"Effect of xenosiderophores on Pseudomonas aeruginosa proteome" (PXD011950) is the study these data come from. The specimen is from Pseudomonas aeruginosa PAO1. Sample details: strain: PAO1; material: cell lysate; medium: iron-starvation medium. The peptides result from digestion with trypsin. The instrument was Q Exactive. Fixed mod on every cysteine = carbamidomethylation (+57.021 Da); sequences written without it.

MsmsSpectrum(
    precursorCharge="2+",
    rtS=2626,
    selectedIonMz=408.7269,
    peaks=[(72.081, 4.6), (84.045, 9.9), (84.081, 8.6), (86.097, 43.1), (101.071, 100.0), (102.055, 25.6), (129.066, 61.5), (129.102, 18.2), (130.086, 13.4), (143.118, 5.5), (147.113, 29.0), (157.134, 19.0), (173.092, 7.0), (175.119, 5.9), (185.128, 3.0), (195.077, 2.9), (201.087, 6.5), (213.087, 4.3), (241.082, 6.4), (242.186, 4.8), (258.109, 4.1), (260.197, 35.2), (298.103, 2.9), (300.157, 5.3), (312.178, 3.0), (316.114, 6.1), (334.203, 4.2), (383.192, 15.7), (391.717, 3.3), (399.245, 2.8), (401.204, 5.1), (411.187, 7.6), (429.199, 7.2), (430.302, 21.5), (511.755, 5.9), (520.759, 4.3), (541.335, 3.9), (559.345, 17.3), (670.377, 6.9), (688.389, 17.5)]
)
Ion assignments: y(1) +K 147.113, y(2) +I 260.197, y(4) +GI 430.302, y(5) +E 559.345, y(6) +E 688.389, b(2) +GA 129.066, b(3) +E 258.109, y(1)-H2O 129.102, y(1)-NH3 130.086, y(2)-H2O 242.186, y(5)-H2O 541.335, y(6)-H2O 670.377, a(2) 101.071, internal AE-CO 173.092, internal AE 201.087, internal EEG-H2O 298.103, internal EGI 300.157, internal EEG 316.114, internal EEGI 429.199, immonium E-H2O 84.045, immonium K-NH3 84.081, immonium L/I 86.097, immonium E 102.055
Proposed sequence: GAEEGIIK
P(correct): 99%
Elemental formula: C35H61N9O13
Calculated mass: 815.4389 Da
Explained intensity: 81%
Backbone bonds with an ion: 5 of 7
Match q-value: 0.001
Protein: Pyruvate dehydrogenase E1 component (aceE, Q59637)
Measured neutral mass: 815.439 Da
Stretches of unproven order: G1-A2, G5-I6